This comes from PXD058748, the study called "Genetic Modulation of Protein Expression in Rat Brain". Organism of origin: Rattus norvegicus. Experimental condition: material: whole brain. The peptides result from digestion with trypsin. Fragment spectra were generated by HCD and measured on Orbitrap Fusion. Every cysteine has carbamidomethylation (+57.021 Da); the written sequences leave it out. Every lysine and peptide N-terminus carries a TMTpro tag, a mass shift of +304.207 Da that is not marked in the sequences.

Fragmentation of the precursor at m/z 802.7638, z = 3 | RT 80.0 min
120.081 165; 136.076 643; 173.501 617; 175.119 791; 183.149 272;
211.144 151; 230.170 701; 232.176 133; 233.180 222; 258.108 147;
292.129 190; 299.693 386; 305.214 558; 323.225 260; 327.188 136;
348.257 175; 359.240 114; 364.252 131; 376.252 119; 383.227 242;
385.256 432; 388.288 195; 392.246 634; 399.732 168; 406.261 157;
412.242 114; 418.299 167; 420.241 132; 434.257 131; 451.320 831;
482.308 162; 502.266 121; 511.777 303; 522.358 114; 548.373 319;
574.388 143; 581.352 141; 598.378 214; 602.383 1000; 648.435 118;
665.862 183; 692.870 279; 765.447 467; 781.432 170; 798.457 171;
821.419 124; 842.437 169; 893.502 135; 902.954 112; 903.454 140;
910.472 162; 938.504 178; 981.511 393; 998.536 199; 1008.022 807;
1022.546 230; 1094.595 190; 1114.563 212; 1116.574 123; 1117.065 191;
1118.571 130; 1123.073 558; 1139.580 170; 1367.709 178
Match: SPLYQECLLAEAEGRPLR (confidence 0.99)
Protein match: Regulator of G-protein signaling 14 (Rgs14, O08773) | Residues: 177-194 | Neutral mass: 2405.270 Da
Identified fragments: 175.119 [y1]; 385.256 [y3]; 598.378 [y5]; 299.693 [y5^2+]; 798.457 [y7]; 399.732 [y7^2+]; 998.536 [y9]; 692.870 [y12^2+]; 821.419 [y14^2+]; 902.954 [y15^2+]; 1008.022 [y17^2+]; 392.246 [b1]; 602.383 [b3]; 765.447 [b4]; 893.502 [b5]; 1022.546 [b6]; 581.352 [y5-NH3]; 781.432 [y7-NH3]; 910.472 [y8-NH3]; 981.511 [y9-NH3]; 1094.595 [y10-NH3]; 1367.709 [y12-NH3]; 364.252 [a1]; 574.388 [a3]; 183.149 [PL-CO internal]; 211.144 [PL internal]; 258.108 [QE internal]; 292.129 [YQ internal]; 502.266 [PLYQ internal]; 136.076 [Imm-Y]; 305.214 [intact tag]; 903.454 [y15^2+ M+1]